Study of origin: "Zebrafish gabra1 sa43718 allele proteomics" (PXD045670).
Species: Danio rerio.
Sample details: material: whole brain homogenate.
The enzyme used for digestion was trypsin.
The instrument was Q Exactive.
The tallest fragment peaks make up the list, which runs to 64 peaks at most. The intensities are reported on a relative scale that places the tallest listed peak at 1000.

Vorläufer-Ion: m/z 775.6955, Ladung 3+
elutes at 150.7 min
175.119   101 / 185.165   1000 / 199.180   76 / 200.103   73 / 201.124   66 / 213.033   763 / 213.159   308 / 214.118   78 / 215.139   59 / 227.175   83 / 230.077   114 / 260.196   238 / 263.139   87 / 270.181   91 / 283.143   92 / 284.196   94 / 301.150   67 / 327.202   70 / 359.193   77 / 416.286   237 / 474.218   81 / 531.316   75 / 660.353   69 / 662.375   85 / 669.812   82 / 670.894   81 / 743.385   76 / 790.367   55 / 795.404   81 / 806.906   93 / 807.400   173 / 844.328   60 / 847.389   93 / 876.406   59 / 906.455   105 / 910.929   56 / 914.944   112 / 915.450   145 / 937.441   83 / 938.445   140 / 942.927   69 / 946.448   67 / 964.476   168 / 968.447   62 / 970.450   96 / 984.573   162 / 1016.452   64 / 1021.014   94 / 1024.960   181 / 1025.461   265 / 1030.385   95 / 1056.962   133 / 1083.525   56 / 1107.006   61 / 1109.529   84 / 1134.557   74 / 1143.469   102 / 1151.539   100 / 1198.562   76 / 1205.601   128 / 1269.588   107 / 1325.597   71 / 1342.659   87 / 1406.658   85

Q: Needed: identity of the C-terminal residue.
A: Lysine (K).

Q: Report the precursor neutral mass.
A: Subtract 1.00728 from the m/z and multiply the result by 3: 2324.065 Da.

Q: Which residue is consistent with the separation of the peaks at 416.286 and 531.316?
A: The gap comes to 115.030. The residue that fits is aspartate (D), residue mass 115.027.

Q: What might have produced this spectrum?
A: IVNDDQSFHADIYM[+15.9949]EDGVIK (99%)

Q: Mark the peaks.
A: 185.17 (a2), 213.16 (b2), 1025.46 (y18-CH4SO^2+ 13C), 260.20 (y2), 416.29 (y4), 1024.96 (y18-CH4SO^2+), 1056.96 (y18^2+), 1205.60 (y11-CH4SO), 1269.59 (y11), 906.46 (y8-CH4SO), 970.45 (y8), 270.18 (GVI internal), 1342.66 (y12-CH4SO), 1406.66 (y12), 1198.56 (y10), 531.32 (y5), 327.20 (b3), 660.35 (y6), 876.41 (y15-NH3^2+), 1083.53 (y9), 790.37 (y7-NH3)

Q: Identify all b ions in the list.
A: b2 and b3.

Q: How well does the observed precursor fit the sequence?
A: Referenced to the computed m/z of 775.6950, the error is +0.7 ppm.